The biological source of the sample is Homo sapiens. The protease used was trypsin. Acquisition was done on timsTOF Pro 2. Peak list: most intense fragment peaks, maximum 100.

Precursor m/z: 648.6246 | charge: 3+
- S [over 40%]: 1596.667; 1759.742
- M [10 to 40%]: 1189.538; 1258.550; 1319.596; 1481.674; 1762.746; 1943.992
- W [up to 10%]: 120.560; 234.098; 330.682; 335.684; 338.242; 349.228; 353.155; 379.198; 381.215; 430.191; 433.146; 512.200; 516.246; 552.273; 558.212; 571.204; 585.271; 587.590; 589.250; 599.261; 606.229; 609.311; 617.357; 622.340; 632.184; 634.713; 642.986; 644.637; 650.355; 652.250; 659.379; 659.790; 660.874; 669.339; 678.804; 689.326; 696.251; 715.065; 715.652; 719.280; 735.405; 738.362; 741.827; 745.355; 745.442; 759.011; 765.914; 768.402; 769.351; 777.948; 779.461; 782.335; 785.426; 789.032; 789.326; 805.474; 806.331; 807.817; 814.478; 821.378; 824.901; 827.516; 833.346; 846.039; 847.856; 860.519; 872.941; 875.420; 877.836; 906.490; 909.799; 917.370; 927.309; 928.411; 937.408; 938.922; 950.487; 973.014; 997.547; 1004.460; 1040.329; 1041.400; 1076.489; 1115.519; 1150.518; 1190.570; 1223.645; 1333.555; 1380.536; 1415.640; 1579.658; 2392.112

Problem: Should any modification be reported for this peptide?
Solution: No, nothing to report.

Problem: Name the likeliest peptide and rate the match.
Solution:
1. ALYDYEGQEHDELSFK, probability 99%

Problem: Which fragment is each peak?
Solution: 381.215 y3 | 571.204 internal-YDYE | 652.250 b11-H2O++ | 659.790 y11++ | 738.362 y6 | 782.335 b13++ | 875.420 y7 | 928.411 y15-NH3++ | 1004.460 y8 | 1115.519 y9-NH3 | 1189.538 y10 | 1481.674 y12 | 1579.658 y13-NH3 | 1596.667 y13 | 1759.742 y14